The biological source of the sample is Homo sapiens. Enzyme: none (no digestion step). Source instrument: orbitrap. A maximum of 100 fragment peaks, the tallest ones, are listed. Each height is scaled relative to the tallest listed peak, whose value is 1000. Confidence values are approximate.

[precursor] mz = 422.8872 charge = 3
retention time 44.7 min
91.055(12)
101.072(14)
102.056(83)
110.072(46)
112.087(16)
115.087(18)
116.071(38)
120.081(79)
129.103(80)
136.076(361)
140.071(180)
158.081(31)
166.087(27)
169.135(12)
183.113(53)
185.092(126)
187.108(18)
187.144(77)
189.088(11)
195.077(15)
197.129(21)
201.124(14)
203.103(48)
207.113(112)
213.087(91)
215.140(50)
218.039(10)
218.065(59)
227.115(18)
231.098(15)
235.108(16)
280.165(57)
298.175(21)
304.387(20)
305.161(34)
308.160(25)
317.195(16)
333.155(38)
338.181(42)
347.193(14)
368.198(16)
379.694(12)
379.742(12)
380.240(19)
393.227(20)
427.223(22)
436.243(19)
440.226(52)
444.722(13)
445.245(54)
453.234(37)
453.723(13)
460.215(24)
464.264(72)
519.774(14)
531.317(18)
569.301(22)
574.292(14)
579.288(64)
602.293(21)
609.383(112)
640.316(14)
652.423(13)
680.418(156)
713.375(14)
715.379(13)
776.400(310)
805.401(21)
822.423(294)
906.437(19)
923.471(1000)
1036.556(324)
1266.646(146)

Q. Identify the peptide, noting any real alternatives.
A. ETITSRDAARF
Assignment confidence: 99%

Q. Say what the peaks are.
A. 102.056: a1+, 112.087: immonium R-NH3, 120.081: immonium F, 166.087: y1+, 187.144: int TI-CO, 189.088: int TS, 197.129: int TI-H2O, 203.103: a2+, 213.087: b2-H2O+, 215.140: int TI, 231.098: b2+, 305.161: y2-NH3+, 368.198: y6++, 393.227: y3+, 427.223: b4-H2O+, 453.234: y8-H2O++, 453.723: y8-NH3++, 460.215: int TSRD, 464.264: y4+, 569.301: y10++, 579.288: y5+, 805.401: y7-NH3+, 822.423: y7+, 906.437: y8-NH3+, 923.471: y8+, 1036.556: y9+, 1266.646: parent+

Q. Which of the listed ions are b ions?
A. b2.

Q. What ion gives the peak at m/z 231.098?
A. m/z 231.098 is assigned as b2+, that is, the first 2 residues (ET), charge 1+.

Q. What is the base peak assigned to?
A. Peak m/z 923.471 -> y8+: the last 8 residues (TSRDAARF), charge 1+.

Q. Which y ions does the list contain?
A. y1, y3, y4, y5, y6, y7, y8, y9 and y10.